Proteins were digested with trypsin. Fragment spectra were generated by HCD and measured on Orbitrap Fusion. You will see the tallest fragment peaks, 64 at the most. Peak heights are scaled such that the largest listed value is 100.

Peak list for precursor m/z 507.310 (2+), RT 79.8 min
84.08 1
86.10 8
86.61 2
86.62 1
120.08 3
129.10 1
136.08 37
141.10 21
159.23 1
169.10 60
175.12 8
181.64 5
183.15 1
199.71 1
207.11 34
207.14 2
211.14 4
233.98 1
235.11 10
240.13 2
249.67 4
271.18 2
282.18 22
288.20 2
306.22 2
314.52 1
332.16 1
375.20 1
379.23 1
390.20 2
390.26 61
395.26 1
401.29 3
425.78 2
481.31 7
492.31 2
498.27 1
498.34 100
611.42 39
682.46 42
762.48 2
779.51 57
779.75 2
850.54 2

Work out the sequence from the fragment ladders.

Charge 2+ and m/z 507.310 put the neutral mass of the precursor at 1012.605 Da.

Start at 19.018 (water plus a proton) and follow the y series from the C-terminus:
y1 175.12: +156.10 = R
y2 288.20: +113.08 = L/I
y3 401.29: +113.09 = L/I
y4 498.34: +97.05 = P
y5 611.42: +113.08 = L/I
y6 682.46: +71.04 = A
y7 779.51: +97.05 = P
y8 850.54: +71.03 = A
From the final y ion to the full peptide (MH+): 163.07 = Y

b ions read from the N-terminal end; the starting point is a proton (1.007):
b2 235.11: +234.10 = a gap (could be A + Y, or F + S, or H + P, in either order)
b3 332.16: +97.05 = P

Result: YAPALPLIR, 1012.607 Da (calculated). Caveat: nothing in these steps tells L from I.

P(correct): 0.99
Matched peaks:
ion	m/z
y4	498.34
y7^2	390.26
internal AP	169.10
y7	779.51
y6	682.46
y5	611.42
Y immonium	136.08
a2	207.11
internal PAL	282.18
internal AP-CO	141.10
b2	235.11
L/I immonium	86.10
y1	175.12
y4-NH3	481.31
internal LP	211.14
y4^2	249.67
y3	401.29
internal APA	240.13
y8	850.54
y2-NH3	271.18
y5^2	306.22
y8^2	425.78
y2	288.20
y7-NH3	762.48
internal PALP	379.23
internal LP-CO	183.15
b3	332.16
b5-H2O	498.27